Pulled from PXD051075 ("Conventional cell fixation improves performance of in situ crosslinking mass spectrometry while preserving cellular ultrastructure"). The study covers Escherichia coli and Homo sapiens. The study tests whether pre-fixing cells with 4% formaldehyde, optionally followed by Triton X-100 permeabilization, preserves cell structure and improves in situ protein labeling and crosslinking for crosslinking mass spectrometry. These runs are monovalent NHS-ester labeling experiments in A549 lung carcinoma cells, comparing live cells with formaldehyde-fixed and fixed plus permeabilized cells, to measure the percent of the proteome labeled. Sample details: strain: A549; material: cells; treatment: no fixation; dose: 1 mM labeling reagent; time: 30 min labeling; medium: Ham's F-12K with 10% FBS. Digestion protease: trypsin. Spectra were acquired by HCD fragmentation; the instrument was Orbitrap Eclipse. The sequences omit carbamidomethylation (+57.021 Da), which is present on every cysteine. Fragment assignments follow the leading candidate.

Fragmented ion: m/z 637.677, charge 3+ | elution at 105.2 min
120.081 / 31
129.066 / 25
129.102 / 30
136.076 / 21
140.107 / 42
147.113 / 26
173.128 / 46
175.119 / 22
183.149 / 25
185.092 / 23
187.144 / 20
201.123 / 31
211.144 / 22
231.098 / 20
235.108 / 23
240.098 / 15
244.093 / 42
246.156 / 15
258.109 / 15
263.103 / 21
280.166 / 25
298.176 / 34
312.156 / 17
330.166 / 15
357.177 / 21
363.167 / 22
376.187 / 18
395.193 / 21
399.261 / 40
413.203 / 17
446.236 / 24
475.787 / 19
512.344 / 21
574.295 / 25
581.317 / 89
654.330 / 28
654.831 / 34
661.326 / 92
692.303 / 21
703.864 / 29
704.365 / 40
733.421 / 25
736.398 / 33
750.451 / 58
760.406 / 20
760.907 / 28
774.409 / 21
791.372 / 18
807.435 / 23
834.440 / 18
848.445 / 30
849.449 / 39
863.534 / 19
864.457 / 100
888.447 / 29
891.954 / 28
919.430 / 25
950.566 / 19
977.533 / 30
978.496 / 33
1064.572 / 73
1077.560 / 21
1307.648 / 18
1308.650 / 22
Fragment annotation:
175.119 → y(1)
187.144 → a(2)
246.156 → y(2)
399.261 → b(3)
446.236 → y(4)
512.344 → b(4)
574.295 → y(5)
661.326 → y(6)
760.406 → b(14)-NH3²⁺
760.907 → b(14)-NH3²⁺ iso1
774.409 → y(7)
888.447 → y(8)
Best match: TIK[Propionyl]IVGPEENLSQAEAR [strong, 90%]
Molecular formula: C82H139N23O29
Calculated monoisotopic mass: 1910.0109 Da
Bonds covered: 9 of 16
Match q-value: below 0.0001
Protein: Procollagen-lysine,2-oxoglutarate 5-dioxygenase 2 (PLOD2, O00469)
Residues: 356-372
Taxon: Homo sapiens
Observed mass: 1910.009 Da
Order taken from the database: T1-K3, V5-E9, A14-E15